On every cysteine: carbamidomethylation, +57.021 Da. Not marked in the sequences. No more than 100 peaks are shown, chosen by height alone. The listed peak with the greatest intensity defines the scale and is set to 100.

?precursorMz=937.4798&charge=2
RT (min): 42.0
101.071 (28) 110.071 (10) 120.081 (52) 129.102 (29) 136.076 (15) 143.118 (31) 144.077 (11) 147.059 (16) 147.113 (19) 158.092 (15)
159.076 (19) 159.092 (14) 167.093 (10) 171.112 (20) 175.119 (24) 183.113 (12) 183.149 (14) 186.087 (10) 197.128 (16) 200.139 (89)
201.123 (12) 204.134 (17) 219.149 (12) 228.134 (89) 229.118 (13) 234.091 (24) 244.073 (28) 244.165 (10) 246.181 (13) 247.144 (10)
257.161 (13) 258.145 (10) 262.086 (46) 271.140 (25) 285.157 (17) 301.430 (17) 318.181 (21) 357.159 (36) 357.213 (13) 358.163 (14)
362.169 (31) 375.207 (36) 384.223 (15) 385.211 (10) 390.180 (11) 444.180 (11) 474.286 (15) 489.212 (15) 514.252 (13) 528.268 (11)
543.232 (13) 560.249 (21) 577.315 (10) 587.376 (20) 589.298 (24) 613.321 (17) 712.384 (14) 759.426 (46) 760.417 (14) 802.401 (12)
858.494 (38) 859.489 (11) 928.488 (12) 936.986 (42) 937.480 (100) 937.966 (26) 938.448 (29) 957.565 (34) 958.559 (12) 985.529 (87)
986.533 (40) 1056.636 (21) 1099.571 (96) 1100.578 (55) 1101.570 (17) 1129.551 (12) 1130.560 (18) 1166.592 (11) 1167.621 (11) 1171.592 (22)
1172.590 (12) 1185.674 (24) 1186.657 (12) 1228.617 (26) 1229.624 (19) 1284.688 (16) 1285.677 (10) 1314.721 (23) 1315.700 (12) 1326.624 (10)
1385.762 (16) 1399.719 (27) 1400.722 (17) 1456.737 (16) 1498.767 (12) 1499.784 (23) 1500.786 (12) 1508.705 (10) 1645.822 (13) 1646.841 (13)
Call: [Carbamyl]-MSINAEEVVVGDLVEVK, fairly confident
Modified residues: carbamylation on the N-terminus | Chemical formula: C80H136N20O29S | Precursor error: -2.8 ppm | Cleavages seen: 13 of 16 | Species: Equus caballus
Fragment annotation:
y1-H2O: 129.102
a1: 147.059
y1: 147.113
a2: 234.091
b2-H2O: 244.073
y2: 246.181
b2: 262.086
b3-H2O: 357.159
y3-H2O: 357.213
internal-EEV: 358.163
internal-VGDL: 385.211
y4: 474.286
b4: 489.212
b5-NH3: 543.232
b5: 560.249
y5: 587.376
y7: 759.426
y8: 858.494
p-H2O^2: 928.488
p^2: 937.480
y9: 957.565
y10: 1056.636
y11: 1185.674
y12: 1314.721
y13: 1385.762
y14: 1499.784
y14 M+1: 1500.786

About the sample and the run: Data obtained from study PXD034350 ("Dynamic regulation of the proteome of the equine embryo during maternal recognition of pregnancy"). This sample is of Equus caballus origin. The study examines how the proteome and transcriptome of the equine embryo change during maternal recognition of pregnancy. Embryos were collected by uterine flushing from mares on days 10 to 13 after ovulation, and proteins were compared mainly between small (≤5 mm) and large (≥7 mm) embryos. Embryo samples concentrated on 10K Amicon filters, short SDS-PAGE, in-gel reduction, alkylation, LysC and trypsin digestion; nano-LC on a 50 cm C18 EasySpray column coupled to a Q Exactive HF-X, data-dependent acquisition, MaxQuant analysis. The sample: material: embryo (conceptus). Digest: trypsin. Frag. method: HCD.